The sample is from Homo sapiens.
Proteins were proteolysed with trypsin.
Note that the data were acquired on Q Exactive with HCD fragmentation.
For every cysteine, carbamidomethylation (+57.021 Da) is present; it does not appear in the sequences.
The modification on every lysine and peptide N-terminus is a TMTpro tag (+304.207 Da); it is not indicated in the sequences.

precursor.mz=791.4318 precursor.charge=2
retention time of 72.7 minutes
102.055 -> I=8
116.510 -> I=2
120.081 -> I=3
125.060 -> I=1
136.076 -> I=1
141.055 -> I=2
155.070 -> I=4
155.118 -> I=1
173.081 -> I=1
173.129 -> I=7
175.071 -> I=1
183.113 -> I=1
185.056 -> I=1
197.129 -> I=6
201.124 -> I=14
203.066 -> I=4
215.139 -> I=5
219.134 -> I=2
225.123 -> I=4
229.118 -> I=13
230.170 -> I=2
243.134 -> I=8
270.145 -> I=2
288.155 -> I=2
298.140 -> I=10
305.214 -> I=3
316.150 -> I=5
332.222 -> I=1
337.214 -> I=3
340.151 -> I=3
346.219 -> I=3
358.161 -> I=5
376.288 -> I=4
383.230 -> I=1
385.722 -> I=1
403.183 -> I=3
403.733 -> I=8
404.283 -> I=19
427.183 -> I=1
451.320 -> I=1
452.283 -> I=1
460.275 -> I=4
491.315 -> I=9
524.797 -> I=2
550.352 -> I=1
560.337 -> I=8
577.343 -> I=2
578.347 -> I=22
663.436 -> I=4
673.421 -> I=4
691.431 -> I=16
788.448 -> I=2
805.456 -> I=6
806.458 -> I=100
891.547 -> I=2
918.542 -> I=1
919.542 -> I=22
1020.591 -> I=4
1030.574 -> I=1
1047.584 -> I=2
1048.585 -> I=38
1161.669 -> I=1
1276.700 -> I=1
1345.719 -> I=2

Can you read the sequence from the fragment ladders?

With a charge of 2+, the precursor at m/z 791.4318 amounts to 1580.849 Da as a neutral molecule.

Stepping through the b ions from the N-terminus, beginning from a proton (1.007):
b1 404.283: +403.276 = V with the terminal +304.21
b2 491.315: +87.032 = S
b3 578.347: +87.032 = S
b4 691.431: +113.084 = L/I
b5 806.458: +115.027 = D
b6 919.542: +113.084 = L/I
b7 1048.585: +129.043 = E
b8 1161.669: +113.084 = L/I
b9 1276.700: +115.031 = D
From the last b ion up to MH+ less water: 287.15 = tentatively M + R, or T + W, order unknown

What the steps support is VSSLDLELD<287.15>; they leave the rest open. Read L as L or I.

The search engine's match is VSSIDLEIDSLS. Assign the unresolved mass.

- SLS: calculated 287.148, observed 287.15
Calculated mass 1580.847 Da; observed 1580.849 Da.

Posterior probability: 0.99
Annotation: 102.055 [imm(E)]; 175.071 [int SS]; 185.056 [int DS-18]; 201.124 [y2-18]; 203.066 [int DS]; 215.139 [int LE-28]; 219.134 [y2]; 225.123 [int LE-18]; 229.118 [int ID]; 243.134 [int LE]; 288.155 [y3-18]; 298.140 [int SID-18]; 305.214 [whole tag]; 316.150 [int SID]; 340.151 [int DLE-18]; 358.161 [int DLE]; 376.288 [a1]; 403.183 [y4-18]; 404.283 [b1]; 491.315 [b2]; 550.352 [a3]; 560.337 [b3-18]; 578.347 [b3]; 663.436 [a4]; 673.421 [b4-18]; 691.431 [b4]; 788.448 [b5-18]; 806.458 [b5]; 891.547 [a6]; 919.542 [b6]; 1020.591 [a7]; 1030.574 [b7-18]; 1048.585 [b7]; 1161.669 [b8]; 1276.700 [b9]; 1345.719 [b10-18]